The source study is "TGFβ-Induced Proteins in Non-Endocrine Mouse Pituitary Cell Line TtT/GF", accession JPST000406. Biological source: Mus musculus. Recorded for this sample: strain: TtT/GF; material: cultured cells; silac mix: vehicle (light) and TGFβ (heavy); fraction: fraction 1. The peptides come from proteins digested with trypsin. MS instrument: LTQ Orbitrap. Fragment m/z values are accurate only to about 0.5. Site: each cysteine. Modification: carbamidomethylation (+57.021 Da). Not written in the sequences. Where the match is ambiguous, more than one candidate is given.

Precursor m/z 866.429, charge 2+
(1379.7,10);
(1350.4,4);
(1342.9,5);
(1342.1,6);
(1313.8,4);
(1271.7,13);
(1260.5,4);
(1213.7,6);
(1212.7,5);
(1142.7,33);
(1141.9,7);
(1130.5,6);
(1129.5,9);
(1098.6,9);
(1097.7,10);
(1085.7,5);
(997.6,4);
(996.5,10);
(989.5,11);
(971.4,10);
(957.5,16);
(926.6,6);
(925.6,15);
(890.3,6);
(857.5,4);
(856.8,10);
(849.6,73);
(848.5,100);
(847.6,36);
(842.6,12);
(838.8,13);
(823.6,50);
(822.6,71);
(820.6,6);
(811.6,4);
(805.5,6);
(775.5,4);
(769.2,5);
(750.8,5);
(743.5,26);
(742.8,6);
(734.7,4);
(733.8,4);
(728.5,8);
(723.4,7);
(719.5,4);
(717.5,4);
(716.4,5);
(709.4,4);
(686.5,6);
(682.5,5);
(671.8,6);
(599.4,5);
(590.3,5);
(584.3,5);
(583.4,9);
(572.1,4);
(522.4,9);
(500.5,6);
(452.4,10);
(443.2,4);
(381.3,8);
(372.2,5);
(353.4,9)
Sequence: EFLAEGQDVGSFVAEK[Label:13C(6)] (99%)
Modified residues: a heavy SILAC label on K16 | Molecular formula: C71[13C]6H116N18O27 | Calculated monoisotopic mass: 1730.8459 Da | Explained intensity: 24% | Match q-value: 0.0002 | Organism: Mus musculus | Residues whose order the peaks leave open: E1-F2, L3-A4, A14-K16
Fragment ions:
353.4  y3 +AEK[Label:13C(6)]
452.4  y4 +V
599.4  y5 +F
686.5  y6 +S
743.5  y7 +G
842.6  y8 +V
957.5  y9 +D
1085.7  y10 +Q
1142.7  y11 +G
572.1  y11(2+)
1271.7  y12 +E
728.5  y14(2+) +LA
590.3  b5
775.5  b7 +GQ
989.5  b9 +DV
1379.7  b13
372.2  b3-18
443.2  b4-18
857.5  precursor-18(2+)